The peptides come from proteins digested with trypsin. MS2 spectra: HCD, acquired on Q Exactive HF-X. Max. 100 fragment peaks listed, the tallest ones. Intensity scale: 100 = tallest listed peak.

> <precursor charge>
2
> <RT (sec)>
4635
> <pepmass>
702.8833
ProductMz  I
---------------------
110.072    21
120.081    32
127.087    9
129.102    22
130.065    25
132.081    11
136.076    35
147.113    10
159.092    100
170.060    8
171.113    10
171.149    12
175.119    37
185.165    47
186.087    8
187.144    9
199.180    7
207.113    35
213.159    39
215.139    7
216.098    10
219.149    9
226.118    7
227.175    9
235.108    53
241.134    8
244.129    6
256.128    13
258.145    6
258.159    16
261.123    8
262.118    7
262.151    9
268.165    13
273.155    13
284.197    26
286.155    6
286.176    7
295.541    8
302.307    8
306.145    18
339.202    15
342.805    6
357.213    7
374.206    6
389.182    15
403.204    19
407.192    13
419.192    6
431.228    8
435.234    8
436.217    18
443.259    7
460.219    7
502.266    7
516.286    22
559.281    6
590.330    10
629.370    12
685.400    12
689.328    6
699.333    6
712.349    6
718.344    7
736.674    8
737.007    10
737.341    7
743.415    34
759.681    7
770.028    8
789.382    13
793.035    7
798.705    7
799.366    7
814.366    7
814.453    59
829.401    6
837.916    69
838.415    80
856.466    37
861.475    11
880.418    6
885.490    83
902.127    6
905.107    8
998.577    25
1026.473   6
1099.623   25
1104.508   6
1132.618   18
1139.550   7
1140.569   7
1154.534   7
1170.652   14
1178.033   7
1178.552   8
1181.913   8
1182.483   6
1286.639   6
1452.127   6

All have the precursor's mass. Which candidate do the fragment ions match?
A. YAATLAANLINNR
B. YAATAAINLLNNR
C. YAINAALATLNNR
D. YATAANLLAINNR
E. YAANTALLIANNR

A
Count of matched b and y ions: 13 for A, 11 for B, 5 for C, 7 for D and 6 for E.

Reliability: secure
Labelled peaks:
y1: 175.119
y3: 403.204
y4: 516.286
y5: 629.370
y6: 743.415
y7: 814.453
y8: 885.490
y9: 998.577
y10: 1099.623
y11: 1170.652
b2: 235.108
b3: 306.145
b4: 407.192
b4-H2O: 389.182
b5-H2O: 502.266
a2: 207.113
internal AAT-H2O: 226.118
internal AAT: 244.129
internal ATL-H2O: 268.165
internal ATL: 286.176
internal AATL: 357.213
Imm-Y: 136.076